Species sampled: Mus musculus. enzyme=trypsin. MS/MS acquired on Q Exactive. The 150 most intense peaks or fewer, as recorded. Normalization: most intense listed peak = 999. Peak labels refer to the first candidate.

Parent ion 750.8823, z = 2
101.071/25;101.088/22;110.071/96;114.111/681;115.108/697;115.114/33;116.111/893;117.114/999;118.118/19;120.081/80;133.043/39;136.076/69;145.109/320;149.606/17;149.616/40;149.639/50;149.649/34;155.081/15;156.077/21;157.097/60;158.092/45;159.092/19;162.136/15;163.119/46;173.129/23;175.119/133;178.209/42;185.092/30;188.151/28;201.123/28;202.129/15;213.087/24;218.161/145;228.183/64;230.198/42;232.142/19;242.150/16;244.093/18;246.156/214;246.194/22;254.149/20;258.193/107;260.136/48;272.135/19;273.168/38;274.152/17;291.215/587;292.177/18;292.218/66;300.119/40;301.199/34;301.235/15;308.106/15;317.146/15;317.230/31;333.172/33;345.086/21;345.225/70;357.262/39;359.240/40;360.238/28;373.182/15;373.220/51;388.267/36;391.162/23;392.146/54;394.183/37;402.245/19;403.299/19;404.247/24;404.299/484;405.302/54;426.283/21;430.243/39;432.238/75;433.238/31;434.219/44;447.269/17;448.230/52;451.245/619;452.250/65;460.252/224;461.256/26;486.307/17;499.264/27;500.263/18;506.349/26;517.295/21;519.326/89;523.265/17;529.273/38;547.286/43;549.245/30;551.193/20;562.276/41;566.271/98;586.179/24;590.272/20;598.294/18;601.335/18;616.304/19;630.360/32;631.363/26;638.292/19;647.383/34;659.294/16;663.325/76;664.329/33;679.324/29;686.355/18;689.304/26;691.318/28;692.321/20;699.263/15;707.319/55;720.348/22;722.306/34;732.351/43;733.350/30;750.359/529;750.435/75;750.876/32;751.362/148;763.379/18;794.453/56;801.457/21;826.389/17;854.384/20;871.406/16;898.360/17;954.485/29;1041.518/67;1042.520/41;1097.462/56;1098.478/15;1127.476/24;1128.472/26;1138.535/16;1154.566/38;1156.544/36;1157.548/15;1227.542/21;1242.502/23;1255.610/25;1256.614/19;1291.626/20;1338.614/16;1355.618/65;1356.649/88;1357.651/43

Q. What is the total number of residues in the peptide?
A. The peptide is 10 residues long.

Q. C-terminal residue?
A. K = lysine.

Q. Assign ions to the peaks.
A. 101.071 Imm-Q, 114.111 reporter ion, 115.108 reporter ion, 115.114 reporter ion, 116.111 reporter ion, 117.114 reporter ion, 118.118 reporter ion 13C, 120.081 Imm-F, 133.043 Imm-C(cam), 145.109 whole tag, 218.161 a1, 246.156 b1, 291.215 y1, 292.218 y1 13C, 317.230 a2, 345.225 b2, 391.162 internal FQD, 404.299 y2, 405.302 y2 13C, 460.252 b3, 461.256 b3 13C, 519.326 y3, 529.273 b4-H2O, 547.286 b4, 551.193 internal C[Carbamidomethyl]FQD, 630.360 y4-NH3, 631.363 y4-NH3 13C, 647.383 y4, 679.324 a5, 689.304 b5-H2O, 707.319 b5, 794.453 y5, 826.389 a6, 854.384 b6, 954.485 y6, 1041.518 y7, 1042.520 y7 13C, 1097.462 b8, 1138.535 y8-H2O, 1156.544 y8, 1157.548 y8 13C, 1255.610 y9, 1256.614 y9 13C

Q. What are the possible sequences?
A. [iTRAQ4plex]-TVDSC[Carbamidomethyl]FQDLK[iTRAQ4plex]
Reliability: 99%